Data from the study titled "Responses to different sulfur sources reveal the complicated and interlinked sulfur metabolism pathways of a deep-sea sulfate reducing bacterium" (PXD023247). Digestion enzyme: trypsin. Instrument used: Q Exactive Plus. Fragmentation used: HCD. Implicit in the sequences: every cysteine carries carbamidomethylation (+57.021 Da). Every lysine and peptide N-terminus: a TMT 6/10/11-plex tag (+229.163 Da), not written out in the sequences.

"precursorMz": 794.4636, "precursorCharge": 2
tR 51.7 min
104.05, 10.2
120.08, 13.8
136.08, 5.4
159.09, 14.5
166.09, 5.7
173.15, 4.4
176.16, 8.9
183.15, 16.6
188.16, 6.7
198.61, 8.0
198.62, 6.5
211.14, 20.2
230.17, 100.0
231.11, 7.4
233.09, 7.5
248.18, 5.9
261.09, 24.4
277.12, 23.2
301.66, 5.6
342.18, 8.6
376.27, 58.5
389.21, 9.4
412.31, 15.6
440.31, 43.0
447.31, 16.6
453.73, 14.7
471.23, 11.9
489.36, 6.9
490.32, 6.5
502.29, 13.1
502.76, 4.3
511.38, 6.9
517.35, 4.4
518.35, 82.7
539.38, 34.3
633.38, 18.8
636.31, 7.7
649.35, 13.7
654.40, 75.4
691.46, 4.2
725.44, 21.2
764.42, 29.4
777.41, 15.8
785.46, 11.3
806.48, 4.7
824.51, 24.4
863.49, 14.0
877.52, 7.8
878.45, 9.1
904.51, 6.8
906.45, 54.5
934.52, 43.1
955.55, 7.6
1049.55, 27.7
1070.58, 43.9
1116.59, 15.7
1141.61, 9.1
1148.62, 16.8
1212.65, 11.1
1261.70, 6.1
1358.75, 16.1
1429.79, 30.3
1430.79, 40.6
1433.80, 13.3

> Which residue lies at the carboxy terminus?
It is lysine (K).

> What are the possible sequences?
  PLVDAVMDAAK | confident, 99%

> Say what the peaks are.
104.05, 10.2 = immonium M
120.08, 13.8 = ?
136.08, 5.4 = ?
159.09, 14.5 = ?
166.09, 5.7 = ?
173.15, 4.4 = ?
176.16, 8.9 = ?
183.15, 16.6 = ?
188.16, 6.7 = ?
198.61, 8.0 = ?
198.62, 6.5 = ?
211.14, 20.2 = ?
230.17, 100.0 = whole tag
231.11, 7.4 = ?
233.09, 7.5 = ?
248.18, 5.9 = ?
261.09, 24.4 = ?
277.12, 23.2 = ?
301.66, 5.6 = ?
342.18, 8.6 = ?
376.27, 58.5 = y1
389.21, 9.4 = ?
412.31, 15.6 = a2
440.31, 43.0 = b2
447.31, 16.6 = y2
453.73, 14.7 = ?
471.23, 11.9 = ?
489.36, 6.9 = ?
490.32, 6.5 = ?
502.29, 13.1 = ?
502.76, 4.3 = ?
511.38, 6.9 = a3
517.35, 4.4 = ?
518.35, 82.7 = y3
539.38, 34.3 = b3
633.38, 18.8 = y4
636.31, 7.7 = ?
649.35, 13.7 = ?
654.40, 75.4 = b4
691.46, 4.2 = ?
725.44, 21.2 = b5
764.42, 29.4 = y5
777.41, 15.8 = ?
785.46, 11.3 = precursor-H2O^2
806.48, 4.7 = ?
824.51, 24.4 = b6
863.49, 14.0 = y6
877.52, 7.8 = ?
878.45, 9.1 = ?
904.51, 6.8 = ?
906.45, 54.5 = ?
934.52, 43.1 = y7
955.55, 7.6 = b7
1049.55, 27.7 = y8
1070.58, 43.9 = b8
1116.59, 15.7 = ?
1141.61, 9.1 = b9
1148.62, 16.8 = y9
1212.65, 11.1 = b10
1261.70, 6.1 = y10
1358.75, 16.1 = ?
1429.79, 30.3 = ?
1430.79, 40.6 = ?
1433.80, 13.3 = ?

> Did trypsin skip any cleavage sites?
Zero missed sites.